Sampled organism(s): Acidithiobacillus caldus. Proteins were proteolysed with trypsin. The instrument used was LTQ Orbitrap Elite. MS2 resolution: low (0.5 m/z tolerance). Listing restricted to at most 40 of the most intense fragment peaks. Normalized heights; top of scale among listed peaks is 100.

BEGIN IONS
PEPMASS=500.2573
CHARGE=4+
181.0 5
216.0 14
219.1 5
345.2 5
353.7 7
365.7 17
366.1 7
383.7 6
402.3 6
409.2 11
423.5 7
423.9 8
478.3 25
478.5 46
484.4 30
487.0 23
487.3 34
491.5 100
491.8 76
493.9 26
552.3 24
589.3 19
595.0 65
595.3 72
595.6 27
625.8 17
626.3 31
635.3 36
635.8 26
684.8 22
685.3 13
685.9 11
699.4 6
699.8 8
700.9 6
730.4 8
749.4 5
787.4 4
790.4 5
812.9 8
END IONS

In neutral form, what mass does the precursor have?
Applying (m/z − 1.00728) × 4 yields 1997.000 Da.

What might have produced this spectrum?
SQERPPVHIHSPEEVEK
Est. probability: 99%

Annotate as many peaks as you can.
| m/z | ion |
|---|---|
| 216.0 | b2 |
| 345.2 | b3 |
| 365.7 | y6(2+) |
| 402.3 | y10(3+) |
| 409.2 | y7(2+) |
| 487.3 | y4-NH3 |
| 552.3 | y14(3+) |
| 595.3 | y15(3+) |
| 625.8 | b11-H2O(2+) |
| 730.4 | y6 |
| 749.4 | y13(2+) |
| 812.9 | b14(2+) |